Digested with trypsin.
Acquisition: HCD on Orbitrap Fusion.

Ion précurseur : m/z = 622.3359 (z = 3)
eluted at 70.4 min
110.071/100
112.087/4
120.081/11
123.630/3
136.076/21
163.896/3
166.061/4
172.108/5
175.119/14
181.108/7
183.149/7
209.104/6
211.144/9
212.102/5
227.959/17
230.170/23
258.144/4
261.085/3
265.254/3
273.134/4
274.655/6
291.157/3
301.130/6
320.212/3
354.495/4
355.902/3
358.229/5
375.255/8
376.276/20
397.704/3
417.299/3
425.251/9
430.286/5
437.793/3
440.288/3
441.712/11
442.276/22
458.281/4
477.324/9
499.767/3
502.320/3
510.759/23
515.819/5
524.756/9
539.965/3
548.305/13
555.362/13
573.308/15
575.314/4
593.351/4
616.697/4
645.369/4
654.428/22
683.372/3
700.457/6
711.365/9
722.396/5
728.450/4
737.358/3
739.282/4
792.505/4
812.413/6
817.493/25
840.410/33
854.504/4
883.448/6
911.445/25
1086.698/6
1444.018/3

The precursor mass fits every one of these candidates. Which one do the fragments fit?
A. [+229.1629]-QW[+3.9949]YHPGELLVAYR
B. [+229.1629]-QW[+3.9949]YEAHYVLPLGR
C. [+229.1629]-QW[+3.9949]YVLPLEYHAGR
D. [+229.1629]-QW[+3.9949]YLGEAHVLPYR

B, sequence [+229.1629]-QW[+3.9949]YEAHYVLPLGR.

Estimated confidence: 0.90
Peaks accounted for: 110.071 (imm. H), 840.410 (b4), 817.493 (y7), 911.445 (b5), 230.170 (whole tag), 654.428 (y6), 442.276 (y4), 136.076 (imm. Y), 175.119 (y1), 548.305 (b2), 555.362 (y5), 425.251 (y4-NH3), 211.144 (internal-LP), 524.756 (b6 2+), 711.365 (b3), 183.149 (internal-LP-CO), 181.108 (internal-AH-CO), 301.130 (internal-HY), 883.448 (a5), 812.413 (a4), 209.104 (internal-AH), 358.229 (b1), 112.087 (imm. R-NH3), 273.134 (internal-HY-CO), 683.372 (a3)